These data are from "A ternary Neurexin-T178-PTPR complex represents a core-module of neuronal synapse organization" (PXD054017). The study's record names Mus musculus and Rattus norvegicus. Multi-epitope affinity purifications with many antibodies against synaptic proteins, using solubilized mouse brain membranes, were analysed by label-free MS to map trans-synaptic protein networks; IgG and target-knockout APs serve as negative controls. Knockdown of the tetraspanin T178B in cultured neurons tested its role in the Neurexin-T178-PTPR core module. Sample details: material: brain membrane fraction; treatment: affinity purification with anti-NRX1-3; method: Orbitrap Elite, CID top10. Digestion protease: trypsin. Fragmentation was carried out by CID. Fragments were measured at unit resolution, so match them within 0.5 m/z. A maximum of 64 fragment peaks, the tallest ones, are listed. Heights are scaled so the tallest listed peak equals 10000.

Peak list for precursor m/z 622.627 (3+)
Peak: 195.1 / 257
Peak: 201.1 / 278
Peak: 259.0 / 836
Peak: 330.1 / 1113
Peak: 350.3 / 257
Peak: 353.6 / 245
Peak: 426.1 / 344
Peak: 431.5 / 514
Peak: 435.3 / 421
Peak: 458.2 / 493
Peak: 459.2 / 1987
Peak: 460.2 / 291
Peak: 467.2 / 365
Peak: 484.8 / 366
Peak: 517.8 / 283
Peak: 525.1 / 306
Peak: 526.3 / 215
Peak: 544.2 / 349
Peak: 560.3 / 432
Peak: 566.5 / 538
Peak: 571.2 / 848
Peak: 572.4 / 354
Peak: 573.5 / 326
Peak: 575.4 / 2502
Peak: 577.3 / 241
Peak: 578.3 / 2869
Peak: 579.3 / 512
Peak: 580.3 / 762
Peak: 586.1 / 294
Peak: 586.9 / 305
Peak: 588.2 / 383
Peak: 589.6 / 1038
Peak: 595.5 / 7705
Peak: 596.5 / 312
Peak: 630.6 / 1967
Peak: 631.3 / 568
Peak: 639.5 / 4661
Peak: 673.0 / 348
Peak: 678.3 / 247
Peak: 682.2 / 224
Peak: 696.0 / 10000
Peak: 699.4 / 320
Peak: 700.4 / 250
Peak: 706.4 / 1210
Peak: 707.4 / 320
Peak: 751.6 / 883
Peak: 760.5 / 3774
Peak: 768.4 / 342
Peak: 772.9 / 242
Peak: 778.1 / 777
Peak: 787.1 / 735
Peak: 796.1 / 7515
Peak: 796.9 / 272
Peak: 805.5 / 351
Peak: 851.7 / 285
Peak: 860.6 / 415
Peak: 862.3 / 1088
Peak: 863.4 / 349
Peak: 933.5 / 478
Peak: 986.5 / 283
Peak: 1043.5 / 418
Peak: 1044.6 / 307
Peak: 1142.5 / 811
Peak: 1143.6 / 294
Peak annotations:
* 578.3 = y5
* 706.4 = y6 +K
* 805.5 = y7 +V
* 862.3 = y8 +G
* 517.8 = y10++ +TA
* 575.4 = y11++ +S[Formyl]
* 639.5 = y12++ +Q
* 696.0 = y13++ +I
* 760.5 = y14++ +E
* 796.1 = y15++ +A
* 589.6 = b5
* 560.3 = y5-H2O
* 751.6 = y14-H2O++
* 259.0 = b2-NH3
* 330.1 = b3-NH3
* 459.2 = b4-NH3
* 571.2 = b5-H2O
* 699.4 = b6-H2O
* 1043.5 = b10-H2O
* 1142.5 = b11-H2O
* 630.6 = y12-H2O++ or y12-NH3++
* 460.2 = b4-NH3 M+1
* 579.3 = y5 M+1
* 707.4 = y6 M+1
* 863.4 = y8 M+1
* 1044.6 = b10-H2O M+1
* 1143.6 = b11-H2O M+1
Assignment: QM[Oxidation]AEIQS[Formyl]TAGVKPSC[Carbamidomethyl]SK [80%]; or QM[Oxidation]AEIQST[Formyl]AGVKPSC[Carbamidomethyl]SK [10%]
Species: Mus musculus